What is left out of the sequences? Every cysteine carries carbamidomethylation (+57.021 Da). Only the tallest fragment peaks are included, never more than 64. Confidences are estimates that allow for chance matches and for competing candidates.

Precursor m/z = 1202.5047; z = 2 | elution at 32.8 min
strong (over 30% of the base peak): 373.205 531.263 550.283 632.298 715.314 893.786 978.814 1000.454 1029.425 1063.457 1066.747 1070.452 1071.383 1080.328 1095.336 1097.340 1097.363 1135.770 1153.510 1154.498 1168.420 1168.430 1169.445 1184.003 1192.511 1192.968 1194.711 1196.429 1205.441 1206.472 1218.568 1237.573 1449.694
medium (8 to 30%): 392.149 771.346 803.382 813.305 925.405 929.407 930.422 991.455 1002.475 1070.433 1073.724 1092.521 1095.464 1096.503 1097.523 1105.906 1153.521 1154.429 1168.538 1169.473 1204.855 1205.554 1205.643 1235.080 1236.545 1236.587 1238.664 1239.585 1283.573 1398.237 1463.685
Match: GSGFTVTGGTEELPEEEGGGGS(ph)GGR
Posterior probability: 60%
Next best: something unlisted (40%)
Annotation: b6-H2O (531.263), b7-H2O (632.298), y9-H3PO4 (715.314), y9 (813.305), y12-H3PO4 (1070.452), y11 (1071.383), prec-H3PO4 2+ (1153.510), y12 (1168.430), b13-H2O (1218.568), b13 (1236.587)

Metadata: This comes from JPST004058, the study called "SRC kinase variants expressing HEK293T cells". Sample organism: Homo sapiens. Enzymatic digestion was performed using trypsin.